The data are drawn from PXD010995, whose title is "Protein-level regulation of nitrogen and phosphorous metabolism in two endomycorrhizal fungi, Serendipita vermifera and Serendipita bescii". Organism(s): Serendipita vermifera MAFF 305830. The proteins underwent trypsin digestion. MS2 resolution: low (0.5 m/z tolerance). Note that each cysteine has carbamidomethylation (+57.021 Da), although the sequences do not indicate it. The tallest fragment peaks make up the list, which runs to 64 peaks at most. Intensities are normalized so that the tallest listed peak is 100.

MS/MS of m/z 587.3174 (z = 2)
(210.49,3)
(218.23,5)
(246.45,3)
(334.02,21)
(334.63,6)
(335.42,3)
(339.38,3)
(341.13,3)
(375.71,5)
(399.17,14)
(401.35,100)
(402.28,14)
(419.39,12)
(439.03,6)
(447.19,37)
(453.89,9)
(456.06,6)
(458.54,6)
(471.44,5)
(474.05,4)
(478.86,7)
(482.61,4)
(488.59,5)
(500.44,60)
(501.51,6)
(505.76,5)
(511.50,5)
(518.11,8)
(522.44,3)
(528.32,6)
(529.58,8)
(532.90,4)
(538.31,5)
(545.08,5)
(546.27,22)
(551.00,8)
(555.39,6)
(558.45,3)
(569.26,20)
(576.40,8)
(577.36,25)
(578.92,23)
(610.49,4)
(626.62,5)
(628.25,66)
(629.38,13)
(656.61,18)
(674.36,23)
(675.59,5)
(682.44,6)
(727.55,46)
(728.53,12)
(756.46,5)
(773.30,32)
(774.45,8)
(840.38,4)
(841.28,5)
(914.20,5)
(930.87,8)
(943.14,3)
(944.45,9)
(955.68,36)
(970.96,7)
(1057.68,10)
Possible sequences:
1) AFDIVQVPER, 99%
Modified residues: none
Chemical formula: C53H84N14O16
Monoisotopic mass: 1172.6190 Da
Explained intensity: 62%
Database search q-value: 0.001
From protein: Glutamate dehydrogenase (M408DRAFT_17472, A0A0C2X6B6)
Location: 33-42
Order taken from the database: A1-F2, P8-R10
Annotated peaks: 334.02 b3, 401.35 y3, 402.28 y3 iso1, 419.39 a4, 447.19 b4, 500.44 y4, 501.51 y4 iso1, 528.32 b5-H2O, 546.27 b5, 628.25 y5, 629.38 y5 iso1, 674.36 b6, 727.55 y6, 728.53 y6 iso1, 756.46 b7-NH3, 773.30 b7, 774.45 b7 iso1, 840.38 y7, 955.68 y8